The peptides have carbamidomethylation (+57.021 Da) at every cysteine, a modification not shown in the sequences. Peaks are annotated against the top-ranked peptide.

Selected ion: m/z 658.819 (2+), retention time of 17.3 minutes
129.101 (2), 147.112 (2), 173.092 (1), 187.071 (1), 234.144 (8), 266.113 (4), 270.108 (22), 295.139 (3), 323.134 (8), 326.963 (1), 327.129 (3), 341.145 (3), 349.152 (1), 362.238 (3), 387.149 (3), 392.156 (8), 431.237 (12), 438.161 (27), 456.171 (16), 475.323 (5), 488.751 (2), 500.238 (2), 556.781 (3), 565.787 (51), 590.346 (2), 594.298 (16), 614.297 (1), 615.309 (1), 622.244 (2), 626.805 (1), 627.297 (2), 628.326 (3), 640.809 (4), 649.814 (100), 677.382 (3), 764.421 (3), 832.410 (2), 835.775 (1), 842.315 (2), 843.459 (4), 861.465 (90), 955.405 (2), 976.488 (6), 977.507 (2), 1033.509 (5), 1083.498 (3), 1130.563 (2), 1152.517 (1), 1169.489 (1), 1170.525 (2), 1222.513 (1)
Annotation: 147.112 [y1 +K], 234.144 [y2 +S], 362.238 [y3 +K], 475.323 [y4 +L], 590.346 [y5 +D], 677.382 [y6 +S], 861.465 [y8 +PS], 431.237 [y8++], 976.488 [y9 +D], 488.751 [y9++], 1033.509 [y10 +G], 1130.563 [y11 +P], 565.787 [y11++], 594.298 [y12++ +G], 187.071 [b2 +EG], 341.145 [b4 +PG], 456.171 [b5 +D], 842.315 [b9], 955.405 [b10 +L], 1083.498 [b11 +K], 1170.525 [b12 +S], 129.101 [y1-H2O], 843.459 [y8-H2O], 556.781 [y11-H2O++], 266.113 [b3-H2O], 323.134 [b4-H2O], 438.161 [b5-H2O], 622.244 [b7-H2O], 1152.517 [b12-H2O], 649.814 [precursor-H2O++], 270.108 [PGD internal], 327.129 [GPGD internal], 387.149 [DPSS internal], 628.326 [PSSDLK internal]
Peptide candidates:
* EGPGDPSSDLKSK 0.99
Monoisotopic mass: 1315.6256 Da
Matched intensity: 92%
Neutral mass: 1315.623 Da

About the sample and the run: Experimental condition: run type: standard. The data were collected using HCD fragmentation. Sample: chemically synthesised peptides.